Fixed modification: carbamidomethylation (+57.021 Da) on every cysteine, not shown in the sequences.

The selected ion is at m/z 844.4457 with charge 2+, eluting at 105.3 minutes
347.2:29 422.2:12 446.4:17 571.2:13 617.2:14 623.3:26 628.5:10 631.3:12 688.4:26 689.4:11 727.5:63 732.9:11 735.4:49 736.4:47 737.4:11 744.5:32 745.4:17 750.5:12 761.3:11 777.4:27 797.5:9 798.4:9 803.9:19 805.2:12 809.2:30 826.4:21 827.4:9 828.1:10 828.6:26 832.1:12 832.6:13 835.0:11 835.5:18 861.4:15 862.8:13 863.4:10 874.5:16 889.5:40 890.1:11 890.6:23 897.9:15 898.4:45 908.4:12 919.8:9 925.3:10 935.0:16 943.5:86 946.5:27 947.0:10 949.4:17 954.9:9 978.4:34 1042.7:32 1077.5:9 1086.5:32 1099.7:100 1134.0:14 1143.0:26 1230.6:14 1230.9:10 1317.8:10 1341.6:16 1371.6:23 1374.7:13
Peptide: EALGSMGVDTPLAVLSK
Reliability: 0.99
Competing matches: none in contention
Chemical formula: C73H126N18O25S | Monoisotopic mass: 1686.8862 Da | Error: -5.6 ppm | Share of listed intensity explained: 38% | Bonds covered: 11 of 16 | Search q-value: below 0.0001 | Precursor neutral mass: 1686.877 Da | Order not fixed by the main ion series: E1-A2, P11-A13, L15-K17
Matched peaks: {"1099.7": "y11", "943.5": "y9", "727.5": "y7", "735.4": "y15-H2O++", "744.5": "y15++", "1042.7": "y10", "347.2": "y3", "828.6": "y8", "835.5": "p-H2O++", "446.4": "y4", "1341.6": "b14", "1230.6": "y12", "1374.7": "y14", "571.2": "b6-H2O", "1317.8": "y13"}

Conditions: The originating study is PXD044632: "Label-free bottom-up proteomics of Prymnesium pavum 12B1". Sampled organism(s): Prymnesium parvum. Conditions of this sample: strain: 12B1; material: lyophilized cell pellet; extract: tryptic peptides (urea/SDS lysate). Cleaved with trypsin. MS instrument: Orbitrap Fusion | fragmentation: CID. Low-resolution MS/MS; allow 0.5 m/z on fragment masses.